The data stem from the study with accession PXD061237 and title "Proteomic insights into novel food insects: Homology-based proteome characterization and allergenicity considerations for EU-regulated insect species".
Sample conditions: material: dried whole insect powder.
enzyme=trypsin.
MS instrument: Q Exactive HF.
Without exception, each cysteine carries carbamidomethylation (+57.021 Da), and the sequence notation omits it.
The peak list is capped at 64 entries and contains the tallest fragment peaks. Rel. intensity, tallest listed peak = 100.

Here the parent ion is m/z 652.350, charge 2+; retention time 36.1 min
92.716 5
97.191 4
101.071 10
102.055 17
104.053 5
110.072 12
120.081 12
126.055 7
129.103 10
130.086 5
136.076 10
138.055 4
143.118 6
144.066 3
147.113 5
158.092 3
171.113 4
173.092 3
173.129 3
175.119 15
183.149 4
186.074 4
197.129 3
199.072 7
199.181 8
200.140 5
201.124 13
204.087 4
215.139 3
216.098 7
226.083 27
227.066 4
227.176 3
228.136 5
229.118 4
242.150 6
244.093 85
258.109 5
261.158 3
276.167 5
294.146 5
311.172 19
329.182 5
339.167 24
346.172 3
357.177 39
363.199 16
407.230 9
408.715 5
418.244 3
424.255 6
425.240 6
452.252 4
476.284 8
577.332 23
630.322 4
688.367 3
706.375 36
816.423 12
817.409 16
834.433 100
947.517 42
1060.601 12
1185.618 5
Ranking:
* ENLIQETLSTR [99%]
Formula: C54H94N16O21; Share of listed intensity explained: 77%; Bonds covered: 9 of 10; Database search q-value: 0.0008; Protein match: Apolipophorins (Q9U943); Measured neutral mass: 1302.685 Da
Peak assignments: 175.119 y1+, 276.167 y2+, 363.199 y3+, 476.284 y4+, 577.332 y5+, 706.375 y6+, 834.433 y7+, 947.517 y8+, 1060.601 y9+, 244.093 b2+, 357.177 b3+, 158.092 y1-NH3+, 346.172 y3-NH3+, 688.367 y6-H2O+, 816.423 y7-H2O+, 817.409 y7-NH3+, 408.715 y7-H2O++, 226.083 b2-H2O+, 227.066 b2-NH3+, 339.167 b3-H2O+, 452.252 b4-H2O+, 102.055 a1+, 216.098 a2+, 329.182 a3+, 173.129 int LS-CO, 197.129 int TL-H2O, 199.181 int LI-CO, 200.140 int NL-CO, 201.124 int LS, 215.139 int TL, 227.176 int LI, 228.136 int NL, 242.150 int IQ, 258.109 int QE, 101.071 immonium Q